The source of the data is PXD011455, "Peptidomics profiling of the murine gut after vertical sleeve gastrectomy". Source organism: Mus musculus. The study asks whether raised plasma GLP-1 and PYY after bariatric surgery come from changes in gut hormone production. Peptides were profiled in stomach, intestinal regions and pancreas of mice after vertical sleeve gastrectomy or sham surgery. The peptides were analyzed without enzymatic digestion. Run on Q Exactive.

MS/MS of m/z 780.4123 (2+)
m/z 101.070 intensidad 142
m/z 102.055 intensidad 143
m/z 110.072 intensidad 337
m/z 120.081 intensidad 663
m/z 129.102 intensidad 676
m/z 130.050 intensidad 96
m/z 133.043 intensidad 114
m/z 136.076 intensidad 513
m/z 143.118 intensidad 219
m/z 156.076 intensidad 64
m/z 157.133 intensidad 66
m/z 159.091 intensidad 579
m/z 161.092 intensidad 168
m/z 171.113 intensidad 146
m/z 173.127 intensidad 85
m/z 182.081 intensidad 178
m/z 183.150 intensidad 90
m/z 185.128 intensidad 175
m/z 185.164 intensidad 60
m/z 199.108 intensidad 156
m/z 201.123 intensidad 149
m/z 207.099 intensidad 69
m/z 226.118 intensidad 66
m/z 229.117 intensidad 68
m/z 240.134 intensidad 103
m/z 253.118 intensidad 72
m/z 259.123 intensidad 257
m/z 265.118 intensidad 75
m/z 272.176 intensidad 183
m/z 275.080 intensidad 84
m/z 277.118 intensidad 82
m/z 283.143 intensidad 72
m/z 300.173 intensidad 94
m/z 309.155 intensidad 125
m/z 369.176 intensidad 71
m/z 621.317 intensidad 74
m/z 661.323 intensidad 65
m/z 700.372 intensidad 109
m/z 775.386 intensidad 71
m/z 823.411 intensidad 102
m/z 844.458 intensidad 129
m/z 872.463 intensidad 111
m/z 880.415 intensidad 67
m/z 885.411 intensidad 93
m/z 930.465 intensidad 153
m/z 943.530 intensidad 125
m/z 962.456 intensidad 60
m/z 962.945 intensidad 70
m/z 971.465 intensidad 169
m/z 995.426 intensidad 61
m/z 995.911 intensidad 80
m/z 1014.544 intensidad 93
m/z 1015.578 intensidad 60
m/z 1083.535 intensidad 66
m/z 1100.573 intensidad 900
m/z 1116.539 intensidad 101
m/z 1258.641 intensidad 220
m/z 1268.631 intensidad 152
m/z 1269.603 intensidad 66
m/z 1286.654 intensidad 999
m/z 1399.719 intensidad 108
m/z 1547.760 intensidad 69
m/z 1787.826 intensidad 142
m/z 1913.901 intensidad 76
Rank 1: GLSSNSAVRVEWIAA
Estimated confidence: very high, 99%
Modifications: none | Elemental formula: C68H110N20O22 | Calculated mass: 1558.8104 Da | Share of listed intensity explained: 38% | Cleavages seen: 7 of 14 | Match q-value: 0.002 | Organism: Mus musculus | Precursor neutral mass: 1558.810 Da | Stretches of unproven order: G1-L2, S3-A7, V10-E11
Annotation: 102.055 (imm(E)), 143.118 (a2+), 159.091 (imm(W)), 161.092 (y2+), 171.113 (b2+), 240.134 (b3-H2O+), 700.372 (b13++), 844.458 (y7+), 872.463 (b9+), 943.530 (y8+), 1083.535 (b11-NH3+), 1100.573 (b11+), 1268.631 (b12-H2O+), 1269.603 (b12-NH3+), 1286.654 (b12+), 1399.719 (b13+)